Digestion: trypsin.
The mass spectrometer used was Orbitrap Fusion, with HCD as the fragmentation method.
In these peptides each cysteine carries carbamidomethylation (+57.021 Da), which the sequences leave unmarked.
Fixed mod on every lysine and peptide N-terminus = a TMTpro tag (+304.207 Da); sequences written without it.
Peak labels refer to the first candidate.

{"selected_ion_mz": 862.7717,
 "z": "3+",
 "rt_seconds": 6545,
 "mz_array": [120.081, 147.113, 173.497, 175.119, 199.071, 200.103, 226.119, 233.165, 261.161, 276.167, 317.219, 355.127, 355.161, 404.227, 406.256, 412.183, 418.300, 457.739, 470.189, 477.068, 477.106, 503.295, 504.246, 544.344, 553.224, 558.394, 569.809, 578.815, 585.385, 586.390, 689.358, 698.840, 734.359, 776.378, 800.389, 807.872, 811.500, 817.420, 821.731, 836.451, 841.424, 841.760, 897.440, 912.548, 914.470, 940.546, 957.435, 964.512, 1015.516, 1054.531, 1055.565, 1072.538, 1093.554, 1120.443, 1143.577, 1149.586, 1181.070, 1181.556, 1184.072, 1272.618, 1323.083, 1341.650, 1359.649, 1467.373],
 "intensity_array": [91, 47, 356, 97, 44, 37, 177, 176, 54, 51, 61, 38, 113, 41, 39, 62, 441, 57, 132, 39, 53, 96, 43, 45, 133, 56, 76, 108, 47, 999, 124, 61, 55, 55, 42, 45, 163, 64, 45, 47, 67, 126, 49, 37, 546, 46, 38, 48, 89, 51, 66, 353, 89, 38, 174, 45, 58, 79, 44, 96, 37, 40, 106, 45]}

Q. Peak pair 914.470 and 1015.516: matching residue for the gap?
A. Measured gap 101.046 versus residue mass 101.048: a match to threonine (T).

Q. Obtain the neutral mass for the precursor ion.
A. Multiplying (m/z − 1.00728) by 3 gives a neutral mass of 2585.293 Da.

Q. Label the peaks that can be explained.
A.
y1+ 175.119
y2+ 276.167
y3+ 404.227
y4+ 503.295
y6+ 689.358
y7+ 817.420
y8+ 914.470
y8++ 457.739
y9+ 1015.516
y10+ 1072.538
y11+ 1143.577
y12+ 1272.618
y13+ 1359.649
b1+ 418.300
b3+ 586.390
b5+ 811.500
b6+ 940.546
b7+ 1055.565
y7-NH3+ 800.389
y8-NH3+ 897.440
y10-H2O+ 1054.531
y13-H2O+ 1341.650
a3+ 558.394
a6+ 912.548
internal-PQ 226.119
internal-PQE 355.161
internal-PQGE 412.183
internal-PQED 470.189

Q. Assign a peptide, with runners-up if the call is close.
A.
* LPAPQEDTASEAGTPQGEVQTR	confident, 99%

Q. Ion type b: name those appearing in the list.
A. b1, b3, b5, b6 and b7.

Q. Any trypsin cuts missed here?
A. None.

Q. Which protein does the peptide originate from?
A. RNA-binding protein Raly (Raly, Q64012), residues 261 to 282.

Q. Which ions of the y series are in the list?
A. y1, y2, y3, y4, y6, y7, y8, y9, y10, y11, y12 and y13.